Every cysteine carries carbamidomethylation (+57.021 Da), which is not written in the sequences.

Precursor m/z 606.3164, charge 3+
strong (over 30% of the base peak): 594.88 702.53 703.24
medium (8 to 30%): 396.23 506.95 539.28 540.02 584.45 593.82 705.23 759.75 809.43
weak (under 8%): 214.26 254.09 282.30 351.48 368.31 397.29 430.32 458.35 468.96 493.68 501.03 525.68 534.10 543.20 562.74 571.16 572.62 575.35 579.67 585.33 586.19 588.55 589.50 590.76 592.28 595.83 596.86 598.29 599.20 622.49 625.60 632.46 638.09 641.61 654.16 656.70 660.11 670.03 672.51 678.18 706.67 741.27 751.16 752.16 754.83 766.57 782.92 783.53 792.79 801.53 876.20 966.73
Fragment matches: y7 705.23 | y13^2 702.53 | y14^2 759.75 | y14^3 506.95 | y15^2 809.43 | y15^3 540.02 | b4-NH3 or y8^2 396.23
ID: (-nh3)-CGVLETIRISAAGFPSR, probability 80%
Neutral mass: 1815.927 Da

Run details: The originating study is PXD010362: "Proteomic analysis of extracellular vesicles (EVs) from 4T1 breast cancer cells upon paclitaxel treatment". Species of origin: Mus musculus. Sample details: strain: 4T1; material: extracellular vesicles; treatment: vehicle (cremophor); time: 72 h; medium: EV-depleted medium with 5% FBS. Note that the instrument was LTQ Orbitrap Elite. Fragments were measured at unit resolution, so match them within 0.5 m/z.